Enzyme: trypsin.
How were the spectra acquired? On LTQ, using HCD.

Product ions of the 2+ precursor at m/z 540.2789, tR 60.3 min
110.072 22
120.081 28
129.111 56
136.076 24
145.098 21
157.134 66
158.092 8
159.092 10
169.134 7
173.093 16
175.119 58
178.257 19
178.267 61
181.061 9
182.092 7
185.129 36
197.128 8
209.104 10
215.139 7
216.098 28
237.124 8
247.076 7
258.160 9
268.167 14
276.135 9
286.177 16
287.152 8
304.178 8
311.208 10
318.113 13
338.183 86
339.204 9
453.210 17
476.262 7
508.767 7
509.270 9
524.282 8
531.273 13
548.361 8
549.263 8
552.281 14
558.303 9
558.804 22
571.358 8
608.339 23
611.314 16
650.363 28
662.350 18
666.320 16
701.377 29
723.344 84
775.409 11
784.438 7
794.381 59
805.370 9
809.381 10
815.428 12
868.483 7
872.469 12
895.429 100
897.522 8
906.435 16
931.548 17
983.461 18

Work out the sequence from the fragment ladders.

With a charge of 2+, the precursor at m/z 540.2789 amounts to 1078.543 Da as a neutral molecule.

y series | from C-terminus | start H2O + H+ (19.018):
y1 175.119: +156.101 = R
y2 338.183: +163.064 = Y
y3 453.210: +115.027 = D
y4 552.281: +99.071 = V
y5 666.320: +114.039 = N
y6 723.344: +57.024 = G
y7 794.381: +71.037 = A
y8 895.429: +101.048 = T
Last y ion to whole peptide (MH+): 184.12 = perhaps A + L/I (order unknown)

b ladder from the N-terminus, baseline proton = 1.007:
b2 185.129: +184.122 = perhaps A + L/I (order unknown)
b3 286.177: +101.048 = T

From these steps alone: [184.122 Da]TAGNVDYR.

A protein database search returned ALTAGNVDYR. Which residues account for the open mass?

184.122 Da is AL, whose residues add up to 184.121.
Peptide mass: 1078.541 Da (calculated).

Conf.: 99%
Assigned peaks: [(136.08, "Y immonium"), (145.10, "int. TA-CO"), (157.13, "a2"), (158.09, "y1-NH3"), (173.09, "int. TA"), (175.12, "y1"), (185.13, "b2"), (197.13, "int. LT-H2O"), (215.14, "int. LT"), (268.17, "b3-H2O"), (286.18, "b3"), (338.18, "y2"), (339.20, "b4-H2O"), (453.21, "y3"), (531.27, "parent-H2O++"), (552.28, "y4"), (666.32, "y5"), (723.34, "y6"), (794.38, "y7"), (895.43, "y8")]